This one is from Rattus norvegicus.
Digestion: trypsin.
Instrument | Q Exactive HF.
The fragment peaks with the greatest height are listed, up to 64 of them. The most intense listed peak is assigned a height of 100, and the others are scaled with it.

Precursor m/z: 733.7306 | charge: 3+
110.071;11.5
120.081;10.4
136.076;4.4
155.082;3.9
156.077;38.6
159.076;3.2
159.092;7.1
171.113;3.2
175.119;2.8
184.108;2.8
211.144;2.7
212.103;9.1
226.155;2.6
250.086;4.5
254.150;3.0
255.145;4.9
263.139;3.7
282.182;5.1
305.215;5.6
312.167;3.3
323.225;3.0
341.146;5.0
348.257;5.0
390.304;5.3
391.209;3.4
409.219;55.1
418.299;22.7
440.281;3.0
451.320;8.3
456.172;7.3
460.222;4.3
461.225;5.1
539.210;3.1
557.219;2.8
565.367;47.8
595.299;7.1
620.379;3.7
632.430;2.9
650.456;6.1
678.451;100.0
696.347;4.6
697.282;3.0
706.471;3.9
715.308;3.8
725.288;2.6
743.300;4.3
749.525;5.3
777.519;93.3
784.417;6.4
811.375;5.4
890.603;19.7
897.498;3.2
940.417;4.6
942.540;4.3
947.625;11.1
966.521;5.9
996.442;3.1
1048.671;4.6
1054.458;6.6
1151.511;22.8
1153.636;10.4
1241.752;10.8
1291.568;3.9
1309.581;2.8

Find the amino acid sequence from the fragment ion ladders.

The neutral mass is 2198.170 Da for the 3+ precursor at m/z 733.7306.

y series, read from the C-terminus, starting from water plus a proton (19.018):
y1 156.077: +137.059 = H
y2 255.145: +99.068 = V
y3 312.167: +57.022 = G
y4 409.219: +97.052 = P
y5 595.299: +186.080 = W
y6 696.347: +101.048 = T
y7 811.375: +115.028 = D
y8 940.417: +129.042 = E
y9 1054.458: +114.041 = N
y10 1151.511: +97.053 = P
y12 1309.581: +158.070 = a gap consistent with A + S, or G + T
Gap between the last y ion and the whole peptide (MH+): 889.60 = a stretch that the mass alone does not identify

With a proton (1.007) as the starting point, the b ladder from the N-terminus reads:
b1 418.299: +417.292 = L/I with the terminal +304.21
b2 565.367: +147.068 = F
b3 678.451: +113.084 = L/I
b4 777.519: +99.068 = V
b5 890.603: +113.084 = L/I
b6 947.625: +57.022 = G
b7 1048.671: +101.046 = T

Peptide: [TMTpro]-IFLVLGTPNEDTWPGVH | calculated mass: 2198.170 Da. Caveat: nothing in these steps tells L from I.

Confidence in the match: very high, 99%
Annotation: 110.071 [immonium H] | 120.081 [immonium F] | 155.082 [internal PG] | 156.077 [y1] | 159.076 [internal GT] | 159.092 [immonium W] | 171.113 [internal LG] | 184.108 [internal PN-28] | 212.103 [internal PN] | 254.150 [internal PGV] | 255.145 [y2] | 305.215 [whole tag] | 312.167 [y3] | 341.146 [internal PNE] | 390.304 [a1] | 391.209 [y4-18] | 409.219 [y4] | 418.299 [b1] | 456.172 [internal PNED] | 557.219 [internal PNEDT] | 565.367 [b2] | 595.299 [y5] | 650.456 [a3] | 678.451 [b3] | 696.347 [y6] | 743.300 [internal PNEDTW] | 749.525 [a4] | 777.519 [b4] | 811.375 [y7] | 890.603 [b5] | 940.417 [y8] | 947.625 [b6] | 1048.671 [b7] | 1054.458 [y9] | 1151.511 [y10] | 1241.752 [b9-18] | 1291.568 [y12-18] | 1309.581 [y12]